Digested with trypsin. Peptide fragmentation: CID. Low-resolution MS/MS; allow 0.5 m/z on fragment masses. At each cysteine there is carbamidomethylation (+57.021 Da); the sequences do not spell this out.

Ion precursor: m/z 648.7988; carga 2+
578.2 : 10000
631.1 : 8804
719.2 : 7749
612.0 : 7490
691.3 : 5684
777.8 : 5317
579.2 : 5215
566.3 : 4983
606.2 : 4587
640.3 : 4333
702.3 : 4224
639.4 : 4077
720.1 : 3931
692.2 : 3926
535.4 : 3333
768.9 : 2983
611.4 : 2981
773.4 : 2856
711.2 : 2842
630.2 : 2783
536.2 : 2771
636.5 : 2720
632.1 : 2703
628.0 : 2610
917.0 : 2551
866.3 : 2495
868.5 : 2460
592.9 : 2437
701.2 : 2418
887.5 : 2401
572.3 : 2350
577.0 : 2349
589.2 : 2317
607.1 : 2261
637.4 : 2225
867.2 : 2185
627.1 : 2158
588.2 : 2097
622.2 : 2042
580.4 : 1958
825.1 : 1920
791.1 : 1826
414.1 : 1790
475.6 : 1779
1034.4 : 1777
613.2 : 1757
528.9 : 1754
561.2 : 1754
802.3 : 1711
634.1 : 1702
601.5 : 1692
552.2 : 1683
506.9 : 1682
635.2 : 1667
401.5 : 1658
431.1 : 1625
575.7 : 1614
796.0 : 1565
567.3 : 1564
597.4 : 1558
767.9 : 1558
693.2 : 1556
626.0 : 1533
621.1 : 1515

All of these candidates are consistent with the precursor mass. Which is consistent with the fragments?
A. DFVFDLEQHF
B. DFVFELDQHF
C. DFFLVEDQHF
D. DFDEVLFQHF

The peptide is DFDEVLFQHF (D).

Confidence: 99%
Fragment annotation:
y3-NH3	414.1
y3	431.1
b9 2+	566.3
y4	578.2
b5-H2O	588.2
b5	606.2
b5 isotope	607.1
parent-H2O 2+	639.4
y5	691.3
b6-H2O	701.2
b6	719.2
b6 isotope	720.1
b7	866.3
y8	1034.4